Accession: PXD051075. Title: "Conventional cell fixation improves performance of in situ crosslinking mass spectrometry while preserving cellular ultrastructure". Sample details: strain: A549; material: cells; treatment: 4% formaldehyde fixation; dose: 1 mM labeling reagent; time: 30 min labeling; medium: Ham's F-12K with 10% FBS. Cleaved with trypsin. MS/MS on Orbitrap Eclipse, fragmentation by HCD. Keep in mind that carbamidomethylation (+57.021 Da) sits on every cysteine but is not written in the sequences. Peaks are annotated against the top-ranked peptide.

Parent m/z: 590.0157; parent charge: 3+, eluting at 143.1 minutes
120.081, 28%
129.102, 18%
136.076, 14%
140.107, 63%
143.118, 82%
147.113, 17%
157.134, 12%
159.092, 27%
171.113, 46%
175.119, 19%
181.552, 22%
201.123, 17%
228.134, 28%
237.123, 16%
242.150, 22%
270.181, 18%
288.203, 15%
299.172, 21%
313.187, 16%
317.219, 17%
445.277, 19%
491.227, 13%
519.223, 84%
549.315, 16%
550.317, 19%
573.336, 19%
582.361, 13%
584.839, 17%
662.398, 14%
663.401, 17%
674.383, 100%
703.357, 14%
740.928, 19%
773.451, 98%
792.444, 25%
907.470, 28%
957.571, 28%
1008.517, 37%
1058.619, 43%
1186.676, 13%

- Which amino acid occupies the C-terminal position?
  It is lysine (K).

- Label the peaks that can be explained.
  129.10: y1-H2O
143.12: a2
147.11: y1
171.11: b2
201.12: VT internal
228.13: VQ internal
242.15: LQ internal
270.18: b3
299.17: VQA internal
313.19: QAL internal
317.22: y3
445.28: y4
573.34: y5
582.36: b6
584.84: y10-H2O^2
674.38: y6
740.93: y13-H2O^2
773.45: y7
957.57: y8
1058.62: y9
1186.68: y10

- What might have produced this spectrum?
  GLVQALQTK[+56.0262]VTQQGLK
Assignment confidence: high, 90%

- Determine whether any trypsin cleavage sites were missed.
  Zero.

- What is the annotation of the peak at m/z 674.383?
  m/z 674.383 is identified as y6, representing the last 6 residues (TQQGLK), charge 1+.